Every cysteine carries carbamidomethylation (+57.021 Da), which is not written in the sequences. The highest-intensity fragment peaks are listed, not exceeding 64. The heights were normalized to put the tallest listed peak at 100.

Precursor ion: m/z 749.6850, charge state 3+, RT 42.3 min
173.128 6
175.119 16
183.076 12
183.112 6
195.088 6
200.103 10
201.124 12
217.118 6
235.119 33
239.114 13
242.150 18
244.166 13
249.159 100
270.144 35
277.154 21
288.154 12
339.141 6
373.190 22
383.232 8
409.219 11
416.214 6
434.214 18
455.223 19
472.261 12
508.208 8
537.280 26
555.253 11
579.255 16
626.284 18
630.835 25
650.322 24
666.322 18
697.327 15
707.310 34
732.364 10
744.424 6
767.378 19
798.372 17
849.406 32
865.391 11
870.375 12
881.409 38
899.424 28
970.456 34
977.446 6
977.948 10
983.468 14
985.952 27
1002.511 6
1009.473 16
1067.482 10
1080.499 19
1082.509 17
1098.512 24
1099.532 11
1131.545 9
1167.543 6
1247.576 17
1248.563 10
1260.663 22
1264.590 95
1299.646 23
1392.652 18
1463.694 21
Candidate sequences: {"LYSGEPHAQPSAQNTEQAYR": "99%"}
Mods: none; Molecular formula: C96H143N29O34; Monoisotopic mass: 2246.0352 Da; Error: -0.9 ppm; Cleavages seen: 15 of 19; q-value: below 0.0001; Source protein: NAC-alpha domain-containing protein 1 (Nacad, Q5SWP3); Residues: 481-500; Precursor neutral mass: 2246.033 Da; Residues whose order the peaks leave open: S3-E5, P6-H7, A18-Y19
Ion assignments:
173.128 6 ?
175.119 16 y1
183.076 12 ?
183.112 6 ?
195.088 6 ?
200.103 10 internal-AQ
201.124 12 ?
217.118 6 ?
235.119 33 internal-PH
239.114 13 ?
242.150 18 ?
244.166 13 ?
249.159 100 a2
270.144 35 ?
277.154 21 b2
288.154 12 ?
339.141 6 ?
373.190 22 ?
383.232 8 ?
409.219 11 y3
416.214 6 ?
434.214 18 internal-PHAQ
455.223 19 ?
472.261 12 ?
508.208 8 ?
537.280 26 y4
555.253 11 ?
579.255 16 ?
626.284 18 ?
630.835 25 ?
650.322 24 ?
666.322 18 y5
697.327 15 ?
707.310 34 ?
732.364 10 ?
744.424 6 ?
767.378 19 y6
798.372 17 ?
849.406 32 y15(2+)
865.391 11 ?
870.375 12 ?
881.409 38 y7
899.424 28 ?
970.456 34 ?
977.446 6 y18-17(2+)
977.948 10 y18-17(2+) isotope
983.468 14 b9
985.952 27 y18(2+)
1002.511 6 ?
1009.473 16 y8
1067.482 10 y19(2+)
1080.499 19 b10
1082.509 17 ?
1098.512 24 ?
1099.532 11 ?
1131.545 9 ?
1167.543 6 b11
1247.576 17 y11-17
1248.563 10 ?
1260.663 22 ?
1264.590 95 y11
1299.646 23 ?
1392.652 18 y12
1463.694 21 y13

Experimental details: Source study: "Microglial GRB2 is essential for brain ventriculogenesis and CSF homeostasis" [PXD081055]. Sample source (organism): Mus musculus. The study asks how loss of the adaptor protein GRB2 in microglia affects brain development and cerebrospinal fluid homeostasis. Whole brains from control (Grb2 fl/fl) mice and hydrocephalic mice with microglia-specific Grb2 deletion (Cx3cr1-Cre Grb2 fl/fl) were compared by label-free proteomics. Whole brain lysed in RIPA, reduced, alkylated, chloroform/methanol precipitated, LysC/trypsin digested, C18 desalted; nanoLC (nanoACQUITY C18, 180 min gradient) on Q Exactive Plus, data-dependent top-20 HCD, label-free quantification. Peptides were produced with trypsin as the protease. The measurements used Q Exactive Plus as the mass spectrometer and HCD for fragmentation.